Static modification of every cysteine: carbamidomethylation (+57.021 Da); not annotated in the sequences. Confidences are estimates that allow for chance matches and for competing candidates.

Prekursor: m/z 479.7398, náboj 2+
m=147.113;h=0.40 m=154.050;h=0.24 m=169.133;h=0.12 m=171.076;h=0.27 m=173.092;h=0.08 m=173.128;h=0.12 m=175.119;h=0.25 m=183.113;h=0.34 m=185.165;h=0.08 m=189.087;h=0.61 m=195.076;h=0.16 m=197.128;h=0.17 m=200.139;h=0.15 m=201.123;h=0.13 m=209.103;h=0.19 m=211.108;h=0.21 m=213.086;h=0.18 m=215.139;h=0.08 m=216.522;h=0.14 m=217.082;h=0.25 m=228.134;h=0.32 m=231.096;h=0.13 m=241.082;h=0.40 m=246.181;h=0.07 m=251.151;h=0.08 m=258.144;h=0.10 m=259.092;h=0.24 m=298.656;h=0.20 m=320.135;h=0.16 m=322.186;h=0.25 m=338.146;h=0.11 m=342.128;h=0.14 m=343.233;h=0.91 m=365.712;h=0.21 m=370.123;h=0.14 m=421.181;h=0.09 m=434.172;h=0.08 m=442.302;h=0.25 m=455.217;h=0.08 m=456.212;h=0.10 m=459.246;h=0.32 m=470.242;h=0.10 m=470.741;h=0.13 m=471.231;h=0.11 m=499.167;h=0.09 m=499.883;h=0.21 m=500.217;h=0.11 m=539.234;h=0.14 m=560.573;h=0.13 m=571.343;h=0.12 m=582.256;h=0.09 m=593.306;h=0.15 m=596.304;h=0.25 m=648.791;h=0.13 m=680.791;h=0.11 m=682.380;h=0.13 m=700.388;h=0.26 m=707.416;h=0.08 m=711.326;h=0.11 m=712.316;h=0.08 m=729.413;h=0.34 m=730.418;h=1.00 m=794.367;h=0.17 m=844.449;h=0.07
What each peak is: 147.113 y1, 246.181 y2, 343.233 y3, 442.302 y4, 571.343 y5, 700.388 y6, 259.092 b2, 682.380 y6-H2O, 241.082 b2-H2O, 370.123 b3-H2O, 499.167 b4-H2O, 231.096 a2
Call: EEEEVPVK
Match probability: 99%
Other candidates: nothing close
Formula: C41H67N9O17
Monoisotopic mass: 957.4655 Da
Precursor error: -0.5 ppm
Intensity explained: 25%
Bond coverage: 6 of 7
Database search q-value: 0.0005
Precursor neutral mass: 957.465 Da
Residues whose order the peaks leave open: none

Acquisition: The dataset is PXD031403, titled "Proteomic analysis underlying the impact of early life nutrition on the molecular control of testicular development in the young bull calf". Sample species: Bos taurus. Sample conditions: material: testes parenchyma. Peptides were produced with trypsin as the protease. The peptide ions were fragmented by HCD; the mass spectrometer was Q Exactive.